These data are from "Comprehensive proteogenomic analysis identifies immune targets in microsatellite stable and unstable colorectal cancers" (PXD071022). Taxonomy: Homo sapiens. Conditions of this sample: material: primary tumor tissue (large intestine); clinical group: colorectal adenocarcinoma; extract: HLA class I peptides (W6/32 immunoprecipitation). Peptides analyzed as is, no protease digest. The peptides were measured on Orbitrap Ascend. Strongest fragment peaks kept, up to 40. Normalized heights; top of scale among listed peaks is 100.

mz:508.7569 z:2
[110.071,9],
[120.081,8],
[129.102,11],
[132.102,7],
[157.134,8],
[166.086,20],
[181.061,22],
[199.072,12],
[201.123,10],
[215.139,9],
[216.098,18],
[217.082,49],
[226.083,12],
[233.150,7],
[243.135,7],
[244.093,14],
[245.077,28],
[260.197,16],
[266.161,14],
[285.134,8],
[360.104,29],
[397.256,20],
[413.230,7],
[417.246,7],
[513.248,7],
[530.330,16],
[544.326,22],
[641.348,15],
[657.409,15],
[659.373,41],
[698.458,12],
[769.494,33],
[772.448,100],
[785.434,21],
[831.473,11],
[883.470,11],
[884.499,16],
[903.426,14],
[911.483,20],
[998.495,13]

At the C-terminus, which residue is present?
L/I, that is, leucine or isoleucine.

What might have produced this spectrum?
{"DEDLFHKL": 0.99}

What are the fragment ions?
110.07: imm(H), 120.08: imm(F), 132.10: y1, 217.08: a2, 245.08: b2, 260.20: y2, 266.16: internal HK, 285.13: internal FH, 360.10: b3, 397.26: y3, 413.23: internal FHK, 513.25: internal DLFH, 544.33: y4, 657.41: y5, 883.47: y7-H2O

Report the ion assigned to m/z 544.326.
The peak at m/z 544.326 is y4: the last 4 residues (FHKL), charge 1+.

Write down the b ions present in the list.
b2 and b3.

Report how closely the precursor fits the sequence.
That is an error of +1.8 ppm, since the calculated m/z is 508.7560.

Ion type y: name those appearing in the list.
y1, y2, y3, y4 and y5.